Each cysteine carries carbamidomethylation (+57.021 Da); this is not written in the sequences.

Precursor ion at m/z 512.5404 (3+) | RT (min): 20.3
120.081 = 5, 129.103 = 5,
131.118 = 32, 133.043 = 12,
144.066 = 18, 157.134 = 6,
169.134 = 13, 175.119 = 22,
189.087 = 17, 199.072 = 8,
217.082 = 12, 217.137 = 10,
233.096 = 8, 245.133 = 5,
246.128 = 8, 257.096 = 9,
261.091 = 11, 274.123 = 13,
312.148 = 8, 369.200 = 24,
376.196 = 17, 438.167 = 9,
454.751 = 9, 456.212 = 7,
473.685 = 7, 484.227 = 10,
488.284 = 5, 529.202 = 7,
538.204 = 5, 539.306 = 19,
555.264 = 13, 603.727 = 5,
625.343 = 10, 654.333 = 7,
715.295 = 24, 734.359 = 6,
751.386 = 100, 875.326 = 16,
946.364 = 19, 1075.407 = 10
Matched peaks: 369.200 y3, 715.295 y6, 175.119 y1, 946.364 y8, 189.087 a2, 875.326 y7, 555.264 y5, 133.043 C(cam) immonium, 217.082 b2, 484.227 y4, 1075.407 y9, 438.167 y7^2+, 199.072 b2-H2O, 473.685 y8^2+, 529.202 y9-H2O^2+, 603.727 y10^2+, 538.204 y9^2+
Best hit: DTLMEACCADGHR - 99%
Modified residues: only the fixed ones
Chemical formula: C58H94N20O23S3
Precursor mass error: +2.0 ppm
Bonds covered: 10 of 12
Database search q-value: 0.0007
Observed mass: 1534.599 Da
Termini: one end was not made by the enzyme
Residues the ladder does not order: D1-T2, G11-H12

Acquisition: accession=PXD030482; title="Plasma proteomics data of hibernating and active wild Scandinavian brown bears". The sample was obtained from Ursus arctos arctos. Recorded for this sample: material: blood plasma (EDTA); extract: 50K MWCO filter permeate. Peptides were generated by digestion with trypsin. Acquired on Q Exactive HF with HCD.